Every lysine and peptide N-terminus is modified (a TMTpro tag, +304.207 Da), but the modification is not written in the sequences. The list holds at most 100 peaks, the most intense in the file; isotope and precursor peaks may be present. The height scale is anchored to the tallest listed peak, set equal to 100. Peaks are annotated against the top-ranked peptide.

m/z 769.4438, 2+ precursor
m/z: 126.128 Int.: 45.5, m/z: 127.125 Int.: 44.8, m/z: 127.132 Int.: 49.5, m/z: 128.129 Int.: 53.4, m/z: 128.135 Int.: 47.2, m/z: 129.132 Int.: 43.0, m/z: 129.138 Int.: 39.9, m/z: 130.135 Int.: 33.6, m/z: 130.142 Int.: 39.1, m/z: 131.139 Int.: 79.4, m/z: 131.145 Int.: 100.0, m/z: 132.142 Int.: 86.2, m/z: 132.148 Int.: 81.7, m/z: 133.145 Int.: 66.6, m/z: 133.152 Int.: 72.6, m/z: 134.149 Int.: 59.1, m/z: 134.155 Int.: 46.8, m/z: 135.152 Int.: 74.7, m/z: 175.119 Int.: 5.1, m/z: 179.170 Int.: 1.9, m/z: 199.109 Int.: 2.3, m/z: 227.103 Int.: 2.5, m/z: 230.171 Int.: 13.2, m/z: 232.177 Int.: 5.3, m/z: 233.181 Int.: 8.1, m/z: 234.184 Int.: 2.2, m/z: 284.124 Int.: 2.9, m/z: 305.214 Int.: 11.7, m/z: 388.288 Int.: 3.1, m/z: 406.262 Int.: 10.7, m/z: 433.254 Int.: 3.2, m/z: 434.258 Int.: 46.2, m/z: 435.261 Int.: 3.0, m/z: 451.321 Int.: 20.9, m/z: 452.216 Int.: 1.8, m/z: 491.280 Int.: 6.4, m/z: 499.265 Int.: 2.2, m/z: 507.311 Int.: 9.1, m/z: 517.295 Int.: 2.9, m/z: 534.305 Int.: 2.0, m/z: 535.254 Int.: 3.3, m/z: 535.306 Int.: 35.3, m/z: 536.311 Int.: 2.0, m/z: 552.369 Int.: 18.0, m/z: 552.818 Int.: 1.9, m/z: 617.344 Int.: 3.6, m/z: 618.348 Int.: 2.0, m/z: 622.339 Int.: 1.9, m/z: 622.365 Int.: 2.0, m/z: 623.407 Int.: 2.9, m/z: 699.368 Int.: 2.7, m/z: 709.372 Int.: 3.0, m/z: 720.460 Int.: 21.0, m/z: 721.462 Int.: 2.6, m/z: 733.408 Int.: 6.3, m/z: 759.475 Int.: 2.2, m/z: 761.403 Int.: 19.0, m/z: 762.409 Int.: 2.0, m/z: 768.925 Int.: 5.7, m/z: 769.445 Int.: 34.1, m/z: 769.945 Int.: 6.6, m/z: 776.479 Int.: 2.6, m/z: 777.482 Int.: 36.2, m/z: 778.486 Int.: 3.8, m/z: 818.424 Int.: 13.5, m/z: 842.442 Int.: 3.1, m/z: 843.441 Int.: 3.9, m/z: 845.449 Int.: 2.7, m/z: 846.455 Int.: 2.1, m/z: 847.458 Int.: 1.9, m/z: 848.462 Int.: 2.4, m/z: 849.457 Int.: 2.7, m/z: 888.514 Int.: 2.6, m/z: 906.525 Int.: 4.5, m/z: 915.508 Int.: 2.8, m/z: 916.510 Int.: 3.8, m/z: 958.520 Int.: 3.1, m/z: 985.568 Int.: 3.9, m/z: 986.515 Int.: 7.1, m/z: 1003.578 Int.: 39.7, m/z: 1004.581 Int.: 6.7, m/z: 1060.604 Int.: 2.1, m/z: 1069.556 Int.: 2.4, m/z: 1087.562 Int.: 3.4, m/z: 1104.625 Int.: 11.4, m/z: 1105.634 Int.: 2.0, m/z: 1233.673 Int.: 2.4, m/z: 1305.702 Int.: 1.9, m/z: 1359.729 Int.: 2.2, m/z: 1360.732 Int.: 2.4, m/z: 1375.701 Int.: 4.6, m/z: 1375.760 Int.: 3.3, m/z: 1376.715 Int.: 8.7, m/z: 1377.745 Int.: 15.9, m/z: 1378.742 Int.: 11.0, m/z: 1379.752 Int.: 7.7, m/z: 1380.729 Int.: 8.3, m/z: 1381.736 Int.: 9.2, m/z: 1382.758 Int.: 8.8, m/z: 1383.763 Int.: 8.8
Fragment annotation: 126.128 reporter ion, 127.125 reporter ion, 127.132 reporter ion, 128.129 reporter ion, 128.135 reporter ion, 129.132 reporter ion, 129.138 reporter ion, 130.135 reporter ion, 130.142 reporter ion, 131.139 reporter ion, 131.145 reporter ion, 132.142 reporter ion, 132.148 reporter ion, 133.145 reporter ion, 133.152 reporter ion, 134.149 reporter ion, 134.155 reporter ion, 135.152 reporter ion, 199.109 internal TP, 227.103 internal PE, 284.124 internal PEG, 305.214 whole tag, 406.262 a1, 434.258 b1, 435.261 b1 isotope, 451.321 y1, 452.216 internal PEGPA, 507.311 a2, 517.295 b2-H2O, 535.306 b2, 536.311 b2 isotope, 552.369 y2, 552.818 y8++, 623.407 y3, 720.460 y4, 721.462 y4 isotope, 733.408 a4, 759.475 y5-H2O, 761.403 b4, 762.409 b4 isotope, 769.445 parent++, 769.945 parent++ isotope, 777.482 y5, 778.486 y5 isotope, 818.424 b5, 888.514 y6-H2O, 906.525 y6, 958.520 a7, 985.568 y7-H2O, 986.515 b7, 1003.578 y7, 1004.581 y7 isotope, 1069.556 b8-H2O, 1087.562 b8, 1104.625 y8, 1105.634 y8 isotope
Proposed sequence: ETPEGPATK [0.99]
Mods: only the fixed ones
Mass error: +5.6 ppm
Backbone bonds with an ion: 8 of 8
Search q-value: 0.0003
Source protein: Mitochondrial antiviral-signaling protein (Mavs, Q8VCF0)
Residues: 363-371
Species: Mus musculus

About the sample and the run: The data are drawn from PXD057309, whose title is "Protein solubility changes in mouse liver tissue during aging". Material from Mus musculus was analysed. Sample conditions: run type: fraction series; material: liver; fraction: 22. Digestion: trypsin. Which instrument and fragmentation? Orbitrap Exploris 480 and HCD.